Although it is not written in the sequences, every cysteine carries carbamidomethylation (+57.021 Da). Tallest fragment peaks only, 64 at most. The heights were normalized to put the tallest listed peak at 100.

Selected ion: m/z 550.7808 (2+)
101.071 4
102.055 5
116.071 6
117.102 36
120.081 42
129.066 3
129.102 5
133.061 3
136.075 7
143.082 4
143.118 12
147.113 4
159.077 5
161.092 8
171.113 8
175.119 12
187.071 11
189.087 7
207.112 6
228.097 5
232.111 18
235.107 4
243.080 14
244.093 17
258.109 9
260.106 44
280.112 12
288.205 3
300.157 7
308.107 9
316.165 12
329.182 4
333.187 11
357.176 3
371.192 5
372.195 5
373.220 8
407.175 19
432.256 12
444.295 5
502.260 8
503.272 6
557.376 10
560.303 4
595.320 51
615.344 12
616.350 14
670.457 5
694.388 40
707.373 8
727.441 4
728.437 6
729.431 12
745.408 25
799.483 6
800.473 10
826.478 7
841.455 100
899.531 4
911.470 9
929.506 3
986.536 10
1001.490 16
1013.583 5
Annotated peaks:
- y7, 841.455
- y5, 595.320
- b2, 260.106
- F immonium, 120.081
- y6, 694.388
- b3, 407.175
- a2, 232.111
- y8, 1001.490
- y3-17, 316.165
- y1, 175.119
- int. CF-28, 280.112
- y4, 432.256
- y3, 333.187
- int. CF, 308.107
- Y immonium, 136.075
- int. GT, 159.077
Ranking:
* VCFVYVGTR, 99%
Elemental formula: C50H77N13O13S
Theoretical neutral mass: 1099.5485 Da
Measured neutral mass: 1099.547 Da
Probably co-isolated: LGEALLEPTR (2+, m/z 549.81): b2 171.113, b3 300.157, b4 371.192, y3 373.220, y4 502.260, y5 615.344

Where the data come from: The enzyme used for digestion was trypsin. Mass spectrometer: Orbitrap Exploris 480. Fragmentation method: HCD.